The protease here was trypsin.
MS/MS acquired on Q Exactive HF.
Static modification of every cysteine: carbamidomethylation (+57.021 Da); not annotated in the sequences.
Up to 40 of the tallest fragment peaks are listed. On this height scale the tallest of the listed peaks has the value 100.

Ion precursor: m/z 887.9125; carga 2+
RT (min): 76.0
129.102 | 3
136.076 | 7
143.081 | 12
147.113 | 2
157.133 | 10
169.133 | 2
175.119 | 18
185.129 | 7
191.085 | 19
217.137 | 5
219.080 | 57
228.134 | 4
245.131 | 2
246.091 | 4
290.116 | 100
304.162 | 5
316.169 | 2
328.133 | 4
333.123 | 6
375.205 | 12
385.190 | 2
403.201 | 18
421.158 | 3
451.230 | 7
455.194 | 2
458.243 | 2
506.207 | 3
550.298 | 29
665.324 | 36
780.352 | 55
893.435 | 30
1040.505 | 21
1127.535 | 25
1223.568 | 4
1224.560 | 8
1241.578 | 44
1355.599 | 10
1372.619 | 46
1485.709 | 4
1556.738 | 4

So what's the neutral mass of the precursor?
The expression (m/z − 1.00728) × 2 evaluates to 1773.810 Da.

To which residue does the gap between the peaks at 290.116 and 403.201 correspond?
Gap 113.085: leucine or isoleucine (L/I), residue mass 113.084.

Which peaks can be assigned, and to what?
y1	175.12
y2	304.16
y3	451.23
y7	893.44
y8	1040.51
y9	1127.54
y10	1241.58
y11	1372.62
y12	1485.71
b3	290.12
b4	403.20
y10-18	1223.57
y10-17	1224.56
y11-17	1355.60
b4-18	385.19
a4	375.21
internal-MS-28	191.09
internal-IM-28	217.14
internal-MS	219.08
internal-IM	245.13
internal-MN	246.09
internal-MNS	333.12

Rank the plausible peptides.
AMSIMNSFVN(+0.98)DLFER (prob. 90%)

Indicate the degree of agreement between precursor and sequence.
Expected m/z 887.9106; deviation +2.2 ppm.

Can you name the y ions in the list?
y1, y2, y3, y7, y8, y9, y10, y11 and y12.

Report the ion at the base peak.
The ion at m/z 290.116 is b3, corresponding to the first 3 residues (AMS), charge 1+.

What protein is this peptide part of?
Histone H2B (H2BK1, A0A452EEQ3), residues 55 to 69.